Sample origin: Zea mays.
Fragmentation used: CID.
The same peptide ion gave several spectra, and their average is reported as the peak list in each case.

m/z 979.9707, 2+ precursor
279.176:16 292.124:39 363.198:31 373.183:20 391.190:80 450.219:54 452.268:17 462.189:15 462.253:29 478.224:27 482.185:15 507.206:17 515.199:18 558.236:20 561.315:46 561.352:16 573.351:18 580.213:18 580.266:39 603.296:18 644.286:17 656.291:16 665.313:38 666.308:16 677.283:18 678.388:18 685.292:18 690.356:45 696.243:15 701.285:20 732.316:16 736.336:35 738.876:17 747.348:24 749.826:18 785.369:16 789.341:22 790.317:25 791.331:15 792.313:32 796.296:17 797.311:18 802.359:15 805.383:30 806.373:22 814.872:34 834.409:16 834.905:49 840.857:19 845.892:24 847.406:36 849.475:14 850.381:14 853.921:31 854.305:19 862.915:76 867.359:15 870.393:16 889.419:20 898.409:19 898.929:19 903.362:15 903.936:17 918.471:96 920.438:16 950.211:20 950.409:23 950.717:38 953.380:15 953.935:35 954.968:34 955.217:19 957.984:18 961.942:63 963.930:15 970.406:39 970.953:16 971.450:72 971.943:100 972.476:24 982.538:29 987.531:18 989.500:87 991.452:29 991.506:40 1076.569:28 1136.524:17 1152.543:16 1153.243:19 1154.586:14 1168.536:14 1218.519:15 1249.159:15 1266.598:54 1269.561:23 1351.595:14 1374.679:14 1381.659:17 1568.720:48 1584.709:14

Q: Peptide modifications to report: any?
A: No.

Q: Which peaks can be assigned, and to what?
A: 462.253 y4 | 561.315 y5 +V | 690.356 y6 +E | 805.383 y7 +D | 918.471 y8 +L | 989.500 y9 +A | 1152.543 y10 +Y | 1266.598 y11 +N | 1568.720 y14 +STN | 834.409 y15^2 +V | 862.915 y16^2 +G | 898.409 y17^2 +A | 292.124 b3 +YAG | 391.190 b4 +V | 478.224 b5 +S | 970.406 b9 | 1269.561 b12 +ALD | 1584.709 b15 +EVS | 972.476 y9-NH3 | 853.921 y16-H2O^2 | 889.419 y17-H2O^2 | 373.183 b4-H2O | 789.341 b8-H2O | 790.317 b8-NH3 | 953.380 b9-NH3 | 1136.524 b11-H2O | 363.198 a4 | 970.953 precursor-H2O^2 | 971.450 precursor-NH3^2 | 791.331 b8-NH3 iso1 | 806.373 y7 iso1 | 971.943 precursor-NH3^2 iso1

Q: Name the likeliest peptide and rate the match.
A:
* YAGVSTNNYALDEVSEVK [99%]

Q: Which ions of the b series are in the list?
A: b3, b4, b5, b9, b12 and b15.

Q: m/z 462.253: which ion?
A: m/z 462.253 is assigned as y4, that is, the last 4 residues (SEVK), charge 1+.

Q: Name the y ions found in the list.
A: y4, y5, y6, y7, y8, y9, y10, y11, y14, y15, y16 and y17.